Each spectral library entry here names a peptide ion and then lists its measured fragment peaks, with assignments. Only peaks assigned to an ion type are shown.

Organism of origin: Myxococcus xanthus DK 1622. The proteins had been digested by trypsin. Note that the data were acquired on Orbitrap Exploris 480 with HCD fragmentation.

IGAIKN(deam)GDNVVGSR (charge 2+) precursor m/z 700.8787
(319.172,7) (y3)
(327.239,33) (a4)
(355.234,16) (b4)
(418.242,5) (y4)
(483.330,5) (b5)
(515.256,5) (y10-17^2+)
(523.766,37) (y10^2+)
(561.302,10) (b12-18^2+)
(580.307,15) (y11^2+)
(598.357,10) (b6)
(615.827,9) (y12^2+)
(631.354,14) (y6)
(644.338,26) (y13^2+)
(770.407,4) (b8)
(803.402,26) (y8)
(901.406,4) (y9-17)
(918.428,100) (y9)
(1029.500,3) (y10-17)
(1046.525,50) (y10)
(1082.589,3) (b11)
Posterior probability: 0.99

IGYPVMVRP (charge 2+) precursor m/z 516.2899
(261.123,3) (int(YP))
(272.173,3) (y2)
(328.169,4) (int(PVM))
(334.177,3) (b3)
(349.704,54) (y6^2+)
(371.241,5) (y3)
(431.237,12) (b4)
(502.281,29) (y4)
(601.348,21) (y5)
(698.402,100) (y6)
(861.470,6) (y7)
(918.489,28) (y8)
Posterior probability: 0.99

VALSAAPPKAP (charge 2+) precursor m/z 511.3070
(254.150,13) (int(ALS-18))
(272.161,9) (int(ALS))
(284.199,8) (b3)
(297.196,3) (y3-18)
(323.208,31) (int(PPK))
(343.196,6) (int(ALSA))
(371.231,4) (b4)
(394.246,21) (y4-18)
(412.255,9) (y4)
(509.309,100) (y5)
(580.348,13) (y6)
(651.389,9) (y7)
(738.417,29) (y8)
(851.502,11) (y9)
(906.549,6) (b10)
(922.532,6) (y10)
Posterior probability: 0.99

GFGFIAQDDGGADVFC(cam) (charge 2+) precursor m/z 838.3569
(262.119,7) (b3)
(301.114,3) (int(DGGA))
(326.117,100) (y2)
(381.191,12) (a4)
(409.187,10) (b4)
(416.143,4) (int(QDDG))
(494.277,9) (a5)
(522.265,7) (b5)
(593.312,3) (b6)
(721.368,4) (b7)
(836.401,4) (b8)
(1047.439,3) (b11-18)
(1136.502,4) (b12)
(1233.528,4) (b13-18)
(1234.517,5) (b13-17)
(1251.524,24) (b13)
(1332.592,5) (b14-18)
(1350.578,7) (b14)
Posterior probability: 0.99